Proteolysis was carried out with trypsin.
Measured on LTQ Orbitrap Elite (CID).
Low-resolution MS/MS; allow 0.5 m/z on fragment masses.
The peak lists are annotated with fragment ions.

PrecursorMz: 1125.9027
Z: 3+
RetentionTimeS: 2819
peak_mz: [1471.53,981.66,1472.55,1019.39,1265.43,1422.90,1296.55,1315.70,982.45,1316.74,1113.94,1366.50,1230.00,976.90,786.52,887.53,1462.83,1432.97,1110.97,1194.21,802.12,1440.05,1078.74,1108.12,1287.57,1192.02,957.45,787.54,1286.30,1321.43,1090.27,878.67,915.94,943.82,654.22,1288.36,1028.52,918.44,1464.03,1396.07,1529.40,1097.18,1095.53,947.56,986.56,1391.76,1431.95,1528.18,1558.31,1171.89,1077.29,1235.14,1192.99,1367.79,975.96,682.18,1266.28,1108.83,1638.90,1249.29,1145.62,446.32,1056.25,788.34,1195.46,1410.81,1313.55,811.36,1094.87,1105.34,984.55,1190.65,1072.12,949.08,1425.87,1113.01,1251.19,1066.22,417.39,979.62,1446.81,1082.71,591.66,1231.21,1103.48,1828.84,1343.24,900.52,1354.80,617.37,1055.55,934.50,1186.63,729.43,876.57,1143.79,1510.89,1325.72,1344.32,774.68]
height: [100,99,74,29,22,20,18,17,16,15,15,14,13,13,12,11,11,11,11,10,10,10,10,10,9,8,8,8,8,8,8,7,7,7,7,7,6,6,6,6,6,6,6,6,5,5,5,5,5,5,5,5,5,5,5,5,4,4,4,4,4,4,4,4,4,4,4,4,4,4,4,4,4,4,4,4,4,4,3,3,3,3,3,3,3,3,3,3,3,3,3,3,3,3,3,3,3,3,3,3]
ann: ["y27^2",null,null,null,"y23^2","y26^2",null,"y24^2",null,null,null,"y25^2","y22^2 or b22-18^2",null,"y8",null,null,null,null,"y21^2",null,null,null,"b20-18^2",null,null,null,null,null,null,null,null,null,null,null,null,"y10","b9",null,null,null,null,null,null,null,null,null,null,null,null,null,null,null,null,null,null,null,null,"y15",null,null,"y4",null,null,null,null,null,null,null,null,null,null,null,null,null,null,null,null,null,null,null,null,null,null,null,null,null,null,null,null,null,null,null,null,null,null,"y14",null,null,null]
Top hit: TGYLPITTAAYDLTKQQGFYDKNPGADVATR [0.99]
PTMs: none
Calculated monoisotopic mass: 3374.6783 Da
Share of listed intensity explained: 26%
Residues the ladder does not order: T1-L4, Y11-Q16, G18-D21, K22-N23, P24-D27, V28-R31